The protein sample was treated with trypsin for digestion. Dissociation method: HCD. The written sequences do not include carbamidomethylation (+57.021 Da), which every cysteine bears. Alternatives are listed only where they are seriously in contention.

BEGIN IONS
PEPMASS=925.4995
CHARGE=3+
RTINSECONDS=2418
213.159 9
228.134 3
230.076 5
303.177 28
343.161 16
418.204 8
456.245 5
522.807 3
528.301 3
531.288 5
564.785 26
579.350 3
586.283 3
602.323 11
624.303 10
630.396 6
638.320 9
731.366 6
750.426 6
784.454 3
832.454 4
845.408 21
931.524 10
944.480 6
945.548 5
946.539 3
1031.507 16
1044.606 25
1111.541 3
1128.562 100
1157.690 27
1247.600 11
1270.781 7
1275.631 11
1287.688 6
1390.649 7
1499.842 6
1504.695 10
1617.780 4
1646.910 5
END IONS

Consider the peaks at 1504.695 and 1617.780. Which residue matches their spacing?
A difference of 113.085 is observed; it matches leucine or isoleucine (L/I), residue mass 113.084.

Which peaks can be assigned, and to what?
213.16: b(2)
228.13: internal LN
230.08: internal ND
303.18: y(2)
343.16: internal LND
418.20: y(3)
456.25: internal ILND
522.81: b(9) 2+
528.30: b(5)
531.29: y(4)
564.79: y(10) 2+
579.35: b(10) 2+
602.32: y(5)
638.32: y(11) 2+
731.37: y(6)
750.43: b(13) 2+
784.45: b(7)
845.41: y(7)
931.52: b(8)
944.48: y(8)
1031.51: y(9)
1044.61: b(9)
1111.54: y(10)-NH3
1128.56: y(10)
1157.69: b(10)
1270.78: b(11)
1275.63: y(11)
1390.65: y(12)
1499.84: b(13)
1504.70: y(13)
1617.78: y(14)
1646.91: b(14)

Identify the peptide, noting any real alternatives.
LVSDLKQFLILNDFPSVNEAIDQR (confidence 99%)

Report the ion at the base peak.
You are looking at y(10) at m/z 1128.562, which corresponds to the last 10 residues (PSVNEAIDQR), charge 1+.

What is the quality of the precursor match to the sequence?
Theoretical m/z = 925.4956, thus error = +4.2 ppm.

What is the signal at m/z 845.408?
m/z 845.408 is due to y(7), that is, the last 7 residues (NEAIDQR), charge 1+.

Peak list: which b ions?
b2, b5, b7, b8, b9, b10, b11, b13 and b14.